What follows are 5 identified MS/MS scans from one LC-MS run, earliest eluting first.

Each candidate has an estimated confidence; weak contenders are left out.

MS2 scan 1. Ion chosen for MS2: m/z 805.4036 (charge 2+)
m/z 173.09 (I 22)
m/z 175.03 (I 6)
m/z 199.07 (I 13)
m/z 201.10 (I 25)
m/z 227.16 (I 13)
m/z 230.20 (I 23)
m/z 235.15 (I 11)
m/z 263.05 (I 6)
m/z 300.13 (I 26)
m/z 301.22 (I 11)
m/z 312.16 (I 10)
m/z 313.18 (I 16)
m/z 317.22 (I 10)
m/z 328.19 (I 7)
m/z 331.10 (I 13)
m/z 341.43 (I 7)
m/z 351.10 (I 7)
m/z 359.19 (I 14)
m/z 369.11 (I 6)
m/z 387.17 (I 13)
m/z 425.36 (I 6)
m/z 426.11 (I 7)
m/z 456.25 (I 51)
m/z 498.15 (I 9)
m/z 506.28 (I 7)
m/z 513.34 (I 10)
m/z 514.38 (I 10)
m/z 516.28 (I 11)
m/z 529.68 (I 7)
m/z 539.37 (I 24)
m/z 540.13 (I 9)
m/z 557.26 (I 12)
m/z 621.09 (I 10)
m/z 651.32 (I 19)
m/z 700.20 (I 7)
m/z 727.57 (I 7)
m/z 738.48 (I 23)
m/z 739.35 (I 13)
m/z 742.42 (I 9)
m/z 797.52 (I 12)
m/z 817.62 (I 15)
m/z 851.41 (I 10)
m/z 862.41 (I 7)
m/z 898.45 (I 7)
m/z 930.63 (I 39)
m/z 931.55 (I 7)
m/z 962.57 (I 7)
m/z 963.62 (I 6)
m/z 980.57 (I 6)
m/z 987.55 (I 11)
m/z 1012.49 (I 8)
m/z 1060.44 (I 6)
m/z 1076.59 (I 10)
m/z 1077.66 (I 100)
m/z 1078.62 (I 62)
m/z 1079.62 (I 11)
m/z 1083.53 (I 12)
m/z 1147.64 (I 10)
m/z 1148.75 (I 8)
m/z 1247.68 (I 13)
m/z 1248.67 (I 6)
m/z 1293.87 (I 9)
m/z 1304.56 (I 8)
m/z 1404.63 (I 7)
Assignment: SIVYANTSNM(ox)PVAAR [90%]
Identified fragments:
  300.13 b3
  201.10 b2
  173.09 a2
  516.28 b5-H2O
  513.34 y5
  317.22 y3
  1076.59 y10
  1147.64 y11
  1148.75 y11 iso1
  962.57 y9
  506.28 a5
  175.03 y1

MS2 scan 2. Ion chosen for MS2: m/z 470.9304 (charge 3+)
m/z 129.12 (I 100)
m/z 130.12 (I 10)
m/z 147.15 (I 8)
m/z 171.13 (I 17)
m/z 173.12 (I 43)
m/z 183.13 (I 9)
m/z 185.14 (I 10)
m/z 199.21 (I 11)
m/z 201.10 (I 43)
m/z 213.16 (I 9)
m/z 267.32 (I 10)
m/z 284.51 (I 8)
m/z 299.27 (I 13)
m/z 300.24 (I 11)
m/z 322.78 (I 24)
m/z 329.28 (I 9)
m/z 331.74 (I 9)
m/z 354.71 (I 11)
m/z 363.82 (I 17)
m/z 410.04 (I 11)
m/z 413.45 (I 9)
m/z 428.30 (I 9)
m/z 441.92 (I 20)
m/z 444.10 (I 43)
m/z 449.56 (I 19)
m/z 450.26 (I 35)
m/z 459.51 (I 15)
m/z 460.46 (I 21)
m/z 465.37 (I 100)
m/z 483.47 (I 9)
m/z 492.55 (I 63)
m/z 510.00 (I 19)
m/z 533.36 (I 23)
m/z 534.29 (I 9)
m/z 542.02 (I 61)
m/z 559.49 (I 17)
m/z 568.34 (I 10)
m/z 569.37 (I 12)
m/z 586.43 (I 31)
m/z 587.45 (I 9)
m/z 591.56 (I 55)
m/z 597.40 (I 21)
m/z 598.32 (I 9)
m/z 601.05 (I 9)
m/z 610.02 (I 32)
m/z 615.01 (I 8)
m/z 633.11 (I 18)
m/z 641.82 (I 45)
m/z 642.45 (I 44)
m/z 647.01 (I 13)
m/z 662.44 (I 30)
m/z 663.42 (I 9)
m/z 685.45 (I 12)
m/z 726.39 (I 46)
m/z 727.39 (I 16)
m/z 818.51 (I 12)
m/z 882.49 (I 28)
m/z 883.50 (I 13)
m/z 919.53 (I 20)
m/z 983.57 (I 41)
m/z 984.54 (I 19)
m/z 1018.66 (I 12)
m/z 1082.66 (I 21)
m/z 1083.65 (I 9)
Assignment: KTVVTGVEM(ox)FRK [99%]
Identified fragments:
  465.37 precursor-H2O+++
  129.12 y1-H2O
  492.55 y8++
  542.02 y9++
  591.56 y10++
  726.39 y5
  641.82 y11++
  983.57 y8
  450.26 y3
  586.43 b6
  882.49 y7
  597.40 y4
  1082.66 y9
  441.92 y7++
  984.54 y8 iso1
  633.11 b11++ or y11-H2O++
  363.82 y5++
  727.39 y5 iso1
  299.27 y4++
  883.50 y7 iso1
  685.45 b7
  413.45 y6++
  213.16 b2-NH3
  598.32 y4 iso1
  1083.65 y9 iso1
  483.47 y8-H2O++
  428.30 b4
  329.28 b3
  587.45 b6 iso1
  147.15 y1

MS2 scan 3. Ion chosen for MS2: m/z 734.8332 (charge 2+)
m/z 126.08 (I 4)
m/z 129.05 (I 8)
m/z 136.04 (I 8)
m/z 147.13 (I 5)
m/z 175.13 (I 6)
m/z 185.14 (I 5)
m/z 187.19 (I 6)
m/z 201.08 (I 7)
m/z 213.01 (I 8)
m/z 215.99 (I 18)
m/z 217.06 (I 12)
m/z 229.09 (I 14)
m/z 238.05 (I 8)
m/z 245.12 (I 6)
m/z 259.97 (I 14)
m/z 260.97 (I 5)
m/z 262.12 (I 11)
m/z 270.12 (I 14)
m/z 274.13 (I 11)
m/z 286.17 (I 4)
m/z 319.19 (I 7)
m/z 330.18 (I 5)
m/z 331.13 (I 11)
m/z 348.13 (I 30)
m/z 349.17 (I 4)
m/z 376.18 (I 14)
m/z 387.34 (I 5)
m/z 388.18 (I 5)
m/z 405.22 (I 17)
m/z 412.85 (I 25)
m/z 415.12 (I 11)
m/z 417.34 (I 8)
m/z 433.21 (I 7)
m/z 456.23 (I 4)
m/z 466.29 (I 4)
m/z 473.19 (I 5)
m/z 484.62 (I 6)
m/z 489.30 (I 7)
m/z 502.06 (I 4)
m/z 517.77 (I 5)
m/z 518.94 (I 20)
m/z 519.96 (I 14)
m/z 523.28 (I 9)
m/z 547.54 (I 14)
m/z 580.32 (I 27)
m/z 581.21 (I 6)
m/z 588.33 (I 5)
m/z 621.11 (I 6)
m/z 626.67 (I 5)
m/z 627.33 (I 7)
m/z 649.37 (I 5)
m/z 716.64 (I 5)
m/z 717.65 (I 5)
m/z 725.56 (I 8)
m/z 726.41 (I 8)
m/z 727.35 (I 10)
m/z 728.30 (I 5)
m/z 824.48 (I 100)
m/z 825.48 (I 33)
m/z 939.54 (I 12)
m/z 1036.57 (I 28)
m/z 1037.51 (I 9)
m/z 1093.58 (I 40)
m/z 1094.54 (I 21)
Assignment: GGGGFGPDPFGGFSGR [99%]
Identified fragments:
  824.48 y8
  1093.58 y11
  825.48 y8 iso1
  348.13 a5
  1036.57 y10
  580.32 y6
  412.85 y8++
  1094.54 y11 iso1
  518.94 y10++
  405.22 a6
  376.18 b5
  229.09 b4
  547.54 y11++
  939.54 y9
  415.12 b6-H2O
  727.35 y7
  1037.51 y10 iso1
  523.28 y5
  433.21 b6
  319.19 y3
  201.08 a4
  627.33 b8-H2O
  175.13 y1
  581.21 y6 iso1
  728.30 y7 iso1
  649.37 y13++
  466.29 y4

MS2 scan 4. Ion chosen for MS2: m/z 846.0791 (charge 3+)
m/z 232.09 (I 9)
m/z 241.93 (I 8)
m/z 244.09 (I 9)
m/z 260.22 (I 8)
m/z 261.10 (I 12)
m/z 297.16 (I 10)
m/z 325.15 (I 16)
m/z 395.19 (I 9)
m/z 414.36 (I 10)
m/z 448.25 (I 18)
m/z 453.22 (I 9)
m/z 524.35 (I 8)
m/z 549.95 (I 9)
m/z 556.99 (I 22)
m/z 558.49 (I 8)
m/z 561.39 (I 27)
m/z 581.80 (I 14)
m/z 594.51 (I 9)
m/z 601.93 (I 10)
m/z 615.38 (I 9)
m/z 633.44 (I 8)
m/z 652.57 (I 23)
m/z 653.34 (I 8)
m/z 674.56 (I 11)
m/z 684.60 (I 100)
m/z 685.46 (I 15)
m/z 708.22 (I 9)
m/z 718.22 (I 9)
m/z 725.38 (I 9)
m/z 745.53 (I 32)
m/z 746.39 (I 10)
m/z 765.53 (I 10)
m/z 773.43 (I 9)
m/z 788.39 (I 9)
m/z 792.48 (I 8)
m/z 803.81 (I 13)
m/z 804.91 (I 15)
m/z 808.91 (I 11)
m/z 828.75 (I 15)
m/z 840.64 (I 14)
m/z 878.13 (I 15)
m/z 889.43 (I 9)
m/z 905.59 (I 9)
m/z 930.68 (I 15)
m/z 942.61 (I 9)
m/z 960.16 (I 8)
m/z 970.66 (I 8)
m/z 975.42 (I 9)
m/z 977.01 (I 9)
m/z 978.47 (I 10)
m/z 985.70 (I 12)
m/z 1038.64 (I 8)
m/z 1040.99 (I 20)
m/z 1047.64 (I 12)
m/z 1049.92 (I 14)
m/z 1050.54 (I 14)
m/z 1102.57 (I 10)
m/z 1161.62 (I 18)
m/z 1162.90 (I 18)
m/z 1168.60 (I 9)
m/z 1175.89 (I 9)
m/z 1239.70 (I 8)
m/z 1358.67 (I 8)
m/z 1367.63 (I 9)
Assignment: EMLSPTSAIAGM(ox)GLDSDVALITDGR [90%]
Identified fragments:
  745.53 y7
  561.39 y5
  448.25 y4
  1161.62 y11
  930.68 b9 or y19-H2O++
  261.10 b2
  674.56 y6
  942.61 y9-NH3
  232.09 y2
  594.51 b12-H2O++
  558.49 b5
  1038.64 y21++
  1358.67 b14-NH3

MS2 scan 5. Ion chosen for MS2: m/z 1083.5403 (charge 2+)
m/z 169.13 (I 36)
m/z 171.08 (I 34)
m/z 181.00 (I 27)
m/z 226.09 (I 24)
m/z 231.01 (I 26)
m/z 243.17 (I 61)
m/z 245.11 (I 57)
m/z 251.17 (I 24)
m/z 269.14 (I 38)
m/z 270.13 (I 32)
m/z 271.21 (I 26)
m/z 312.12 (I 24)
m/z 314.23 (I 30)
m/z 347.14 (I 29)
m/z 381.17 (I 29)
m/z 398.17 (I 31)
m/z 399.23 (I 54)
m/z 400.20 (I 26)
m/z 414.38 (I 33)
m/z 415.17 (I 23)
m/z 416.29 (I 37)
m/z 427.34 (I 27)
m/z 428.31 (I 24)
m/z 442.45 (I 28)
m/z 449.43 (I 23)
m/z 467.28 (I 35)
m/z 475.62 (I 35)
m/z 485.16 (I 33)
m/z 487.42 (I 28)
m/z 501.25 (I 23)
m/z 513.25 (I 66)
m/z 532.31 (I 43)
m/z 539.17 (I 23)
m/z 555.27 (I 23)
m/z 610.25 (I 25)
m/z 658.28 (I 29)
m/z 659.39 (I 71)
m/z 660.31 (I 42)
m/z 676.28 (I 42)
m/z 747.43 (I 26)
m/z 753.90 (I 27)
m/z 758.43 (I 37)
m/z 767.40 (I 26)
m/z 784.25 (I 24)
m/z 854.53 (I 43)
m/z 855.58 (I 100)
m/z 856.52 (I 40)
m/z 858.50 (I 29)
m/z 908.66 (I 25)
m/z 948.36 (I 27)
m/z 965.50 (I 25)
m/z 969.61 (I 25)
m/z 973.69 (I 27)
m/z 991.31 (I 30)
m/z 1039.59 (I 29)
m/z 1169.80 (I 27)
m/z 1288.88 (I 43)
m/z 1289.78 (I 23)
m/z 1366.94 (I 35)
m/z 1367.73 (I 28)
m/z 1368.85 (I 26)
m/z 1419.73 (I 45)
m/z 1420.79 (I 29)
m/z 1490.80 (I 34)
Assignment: NATELFAMSDIDGGLVGGASLK [99%]
Identified fragments:
  659.39 b6-NH3
  399.23 b4-NH3
  1419.73 y15
  532.31 y6
  1288.88 y14
  676.28 b6
  269.14 b3-H2O
  416.29 b4
  169.13 b2-NH3
  475.62 y5
  1490.80 y16
  398.17 b4-H2O
  991.31 y20++
  858.50 y10
  347.14 y3
  1420.79 y15 iso1
  658.28 b6-H2O
  487.42 y11++
  948.36 b9-NH3
  973.69 y11
  747.43 b7
  965.50 b9
  1289.78 y14 iso1
  501.25 a5

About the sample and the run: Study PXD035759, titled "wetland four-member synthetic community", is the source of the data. Conditions of this sample: organism: Ruminiclostridium cellulolyticum + Desulfovibrio vulgaris + Methanospirillum hungatei + Methanosaeta concilii; strain: H10 + Hildenborough + JF-1 + GP6; material: cells (quad-culture cell pellet); medium: modified VM medium with 10 g/L cellulose. Proteolysis was carried out with trypsin. These are HCD spectra acquired on LTQ Orbitrap Elite. MS2 resolution: low (0.5 m/z tolerance).